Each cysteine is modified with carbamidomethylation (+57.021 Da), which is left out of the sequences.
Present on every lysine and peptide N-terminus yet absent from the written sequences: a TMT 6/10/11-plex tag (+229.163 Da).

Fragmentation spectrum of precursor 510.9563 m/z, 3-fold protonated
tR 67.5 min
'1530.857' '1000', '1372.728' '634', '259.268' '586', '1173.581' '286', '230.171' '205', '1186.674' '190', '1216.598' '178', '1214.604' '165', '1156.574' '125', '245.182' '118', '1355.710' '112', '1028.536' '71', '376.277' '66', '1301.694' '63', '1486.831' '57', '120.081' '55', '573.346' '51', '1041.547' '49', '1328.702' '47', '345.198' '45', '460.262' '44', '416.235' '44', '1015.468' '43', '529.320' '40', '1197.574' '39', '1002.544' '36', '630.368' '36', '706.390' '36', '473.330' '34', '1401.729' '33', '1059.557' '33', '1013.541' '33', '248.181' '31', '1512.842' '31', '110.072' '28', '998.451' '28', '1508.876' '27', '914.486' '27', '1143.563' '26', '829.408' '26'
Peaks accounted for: F immonium (120.08), cleaved tag (230.17), b1 (345.20), y1 (376.28), b2 (416.24), b3 (529.32), b4 (630.37), y6 (1002.54), b7 (1041.55), y8 (1186.67), precursor (1530.86)
Sequence: DAITFIENK and a sodium ion in place of a proton (+21.982 Da), position not fixed by the fragments
Est. probability: 40%

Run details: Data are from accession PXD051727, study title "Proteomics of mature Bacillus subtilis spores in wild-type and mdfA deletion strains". Sample organism: Bacillus subtilis PY79. Sample details: strain: PY79; material: mature spores; extract: high pH reversed-phase peptide fraction; fraction: 4. The protein sample was treated with trypsin for digestion. Measurements were performed with Orbitrap Fusion as the instrument.